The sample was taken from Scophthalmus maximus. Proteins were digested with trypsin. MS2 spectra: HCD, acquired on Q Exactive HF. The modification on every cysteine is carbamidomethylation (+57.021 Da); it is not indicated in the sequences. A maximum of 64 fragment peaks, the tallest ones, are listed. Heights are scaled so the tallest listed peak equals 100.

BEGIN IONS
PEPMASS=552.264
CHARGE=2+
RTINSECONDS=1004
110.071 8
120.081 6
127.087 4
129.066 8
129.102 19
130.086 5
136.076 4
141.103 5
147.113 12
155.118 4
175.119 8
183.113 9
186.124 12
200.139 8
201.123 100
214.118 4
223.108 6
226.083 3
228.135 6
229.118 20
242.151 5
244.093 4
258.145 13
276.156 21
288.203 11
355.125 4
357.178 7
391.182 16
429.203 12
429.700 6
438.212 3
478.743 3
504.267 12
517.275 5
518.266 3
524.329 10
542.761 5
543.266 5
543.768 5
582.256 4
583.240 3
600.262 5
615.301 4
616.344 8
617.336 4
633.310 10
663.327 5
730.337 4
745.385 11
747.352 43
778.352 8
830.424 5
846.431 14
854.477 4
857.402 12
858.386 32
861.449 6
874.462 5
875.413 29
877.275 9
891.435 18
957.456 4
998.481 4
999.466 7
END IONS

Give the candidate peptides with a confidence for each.
DLQNELDEK (very high, 99%)

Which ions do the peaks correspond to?
147.113 (y_1), 276.156 (y_2), 391.182 (y_3), 504.267 (y_4), 633.310 (y_5), 747.352 (y_6), 875.413 (y_7), 438.212 (y_7 2+), 229.118 (b_2), 357.178 (b_3), 600.262 (b_5), 129.102 (y_1-H2O), 130.086 (y_1-NH3), 258.145 (y_2-H2O), 615.301 (y_5-H2O), 857.402 (y_7-H2O), 858.386 (y_7-NH3), 429.203 (y_7-H2O 2+), 429.700 (y_7-NH3 2+), 582.256 (b_5-H2O), 583.240 (b_5-NH3), 201.123 (a_2), 226.083 (internal-NE-H2O), 242.151 (internal-LQ), 244.093 (internal-NE)

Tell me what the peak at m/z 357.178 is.
m/z 357.178 is b_3: the first 3 residues (DLQ), charge 1+.

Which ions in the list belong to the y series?
y1, y2, y3, y4, y5, y6 and y7.

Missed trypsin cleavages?
None present.

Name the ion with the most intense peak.
m/z 201.123 represents a_2, namely the first 2 residues (DL), charge 1+, minus CO.